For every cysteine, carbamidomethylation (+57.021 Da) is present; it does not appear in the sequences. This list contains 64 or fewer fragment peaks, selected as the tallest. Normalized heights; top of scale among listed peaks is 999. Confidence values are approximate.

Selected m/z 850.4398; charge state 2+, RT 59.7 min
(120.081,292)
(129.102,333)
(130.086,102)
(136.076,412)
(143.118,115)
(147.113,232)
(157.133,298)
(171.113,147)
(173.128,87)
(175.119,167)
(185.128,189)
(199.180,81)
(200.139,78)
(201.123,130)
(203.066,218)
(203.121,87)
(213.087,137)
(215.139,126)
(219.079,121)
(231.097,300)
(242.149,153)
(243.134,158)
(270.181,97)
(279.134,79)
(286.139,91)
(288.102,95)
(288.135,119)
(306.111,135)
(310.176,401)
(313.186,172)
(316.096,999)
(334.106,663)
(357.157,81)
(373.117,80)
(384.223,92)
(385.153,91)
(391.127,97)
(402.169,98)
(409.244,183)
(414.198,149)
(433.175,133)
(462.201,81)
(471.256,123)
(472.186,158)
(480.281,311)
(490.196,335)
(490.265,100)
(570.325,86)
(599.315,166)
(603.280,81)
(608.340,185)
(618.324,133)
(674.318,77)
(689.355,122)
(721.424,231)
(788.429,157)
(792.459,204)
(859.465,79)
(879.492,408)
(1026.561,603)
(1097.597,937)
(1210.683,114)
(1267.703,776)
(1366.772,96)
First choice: DSMVGIAFSALQAVYK
Estimated probability: 0.99
Mods: none | Formula: C77H122N18O23S | Error: -0.0 ppm | Intensity explained: 76% | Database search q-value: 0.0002 | Protein: Ig domain protein (Cthe_2348, A3DHX1)
Annotated peaks: [(147.113, "y1"), (310.176, "y2"), (409.244, "y3"), (480.281, "y4"), (608.340, "y5"), (721.424, "y6"), (792.459, "y7"), (879.492, "y8"), (1026.561, "y9"), (1097.597, "y10"), (1210.683, "y11"), (1267.703, "y12"), (1366.772, "y13"), (203.066, "b2"), (334.106, "b3"), (433.175, "b4"), (490.196, "b5"), (603.280, "b6"), (674.318, "b7"), (129.102, "y1-H2O"), (130.086, "y1-NH3"), (316.096, "b3-H2O"), (472.186, "b5-H2O"), (306.111, "a3"), (462.201, "a5"), (143.118, "internal GI-CO"), (157.133, "internal IA-CO"), (171.113, "internal GI"), (185.128, "internal IA"), (219.079, "internal SM"), (242.149, "internal LQ"), (270.181, "internal VGI"), (288.135, "internal MVG"), (313.186, "internal ALQ"), (384.223, "internal ALQA"), (120.081, "immonium F"), (136.076, "immonium Y")]

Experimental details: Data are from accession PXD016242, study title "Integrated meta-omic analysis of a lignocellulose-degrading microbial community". Sample conditions: organism: SEM1b microbial consortium (Ruminiclostridium thermocellum, Coprothermobacter proteolyticus, Methanothermobacter thermautotrophicus and others); material: cells from culture; medium: spruce cellulose medium; time: 18 h. Enzymatic digestion was performed using trypsin. Setup: Q Exactive, HCD.